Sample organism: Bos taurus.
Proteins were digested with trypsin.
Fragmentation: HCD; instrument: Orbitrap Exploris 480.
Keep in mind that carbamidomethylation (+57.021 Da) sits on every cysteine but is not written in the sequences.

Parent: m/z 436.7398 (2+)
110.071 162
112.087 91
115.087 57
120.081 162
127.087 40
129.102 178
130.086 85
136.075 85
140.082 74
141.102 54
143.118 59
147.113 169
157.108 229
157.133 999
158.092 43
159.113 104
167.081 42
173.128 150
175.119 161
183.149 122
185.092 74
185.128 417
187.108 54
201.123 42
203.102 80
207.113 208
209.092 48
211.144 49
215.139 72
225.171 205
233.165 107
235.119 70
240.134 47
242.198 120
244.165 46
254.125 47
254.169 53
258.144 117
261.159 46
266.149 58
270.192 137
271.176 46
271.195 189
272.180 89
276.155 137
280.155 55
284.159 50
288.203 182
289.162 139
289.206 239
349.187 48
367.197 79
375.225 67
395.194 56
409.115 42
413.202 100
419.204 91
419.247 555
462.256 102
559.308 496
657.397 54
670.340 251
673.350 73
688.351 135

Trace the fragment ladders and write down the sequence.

For the precursor at m/z 436.7398 in charge state 2+, the neutral mass is 871.465 Da.

y ions: C-terminus first, starting mass water plus a proton (19.018):
y1 147.113: +128.095 = K
y2 276.155: +129.042 = E
y3 375.225: +99.070 = V
y4 462.256: +87.031 = S
y5 559.308: +97.052 = P
y6 688.351: +129.043 = E
Difference between MH+ and the last y ion: 184.12 = a gap consistent with A + L/I

From these steps alone: <184.12>EPSVEK.

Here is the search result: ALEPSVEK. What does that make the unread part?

The gap of 184.12 is AL, calculated 184.121.
Total: 871.465 Da calculated, 871.465 Da from the precursor.

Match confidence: confident
Marked peaks: a2 at 157.13; y5 at 559.31; b2 at 185.13; y6-18 at 670.34; y1-18 at 129.10; y1 at 147.11; y2 at 276.16; y6 at 688.35; y2-18 at 258.14; y4 at 462.26; internal EPSV at 413.20; y1-17 at 130.09; y3 at 375.23; internal PSV-18 at 266.15; y5^2 at 280.16; internal PSV at 284.16